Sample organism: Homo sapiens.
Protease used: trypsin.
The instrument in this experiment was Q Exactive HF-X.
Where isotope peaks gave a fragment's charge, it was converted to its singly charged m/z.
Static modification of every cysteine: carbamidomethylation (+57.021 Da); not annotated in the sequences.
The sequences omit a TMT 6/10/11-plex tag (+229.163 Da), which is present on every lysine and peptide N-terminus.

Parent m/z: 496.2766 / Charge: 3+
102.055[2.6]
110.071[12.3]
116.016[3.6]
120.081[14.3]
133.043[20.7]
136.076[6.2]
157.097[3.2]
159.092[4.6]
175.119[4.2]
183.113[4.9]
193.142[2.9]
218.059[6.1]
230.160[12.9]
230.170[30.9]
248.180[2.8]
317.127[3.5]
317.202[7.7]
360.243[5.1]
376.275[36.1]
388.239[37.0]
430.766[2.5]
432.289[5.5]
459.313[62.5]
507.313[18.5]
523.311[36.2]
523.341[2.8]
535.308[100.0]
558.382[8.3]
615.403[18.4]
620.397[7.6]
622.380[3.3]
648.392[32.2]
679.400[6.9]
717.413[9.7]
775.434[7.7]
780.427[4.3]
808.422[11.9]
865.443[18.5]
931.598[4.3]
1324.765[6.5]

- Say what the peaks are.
  y1 376.275, y2 523.311, y3 622.380, y4 679.400, b1 317.202, b2 388.239, b3 535.308, b4 648.392, b5 808.422, b6 865.443, y2-CH4SO 459.313, y3-CH4SO 558.382, y4-CH4SO 615.403, y5-CH4SO 775.434, a2 360.243, a3 507.313, a4 620.397, a5 780.427, internal GV 157.097, internal CG 218.059, internal CGV 317.127, imm(F) 120.081, imm(C(cam)) 133.043, tag ion 230.170

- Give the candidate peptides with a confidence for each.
  - SAFLCGVM[Oxidation]K [very strong]

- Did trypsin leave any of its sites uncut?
  No.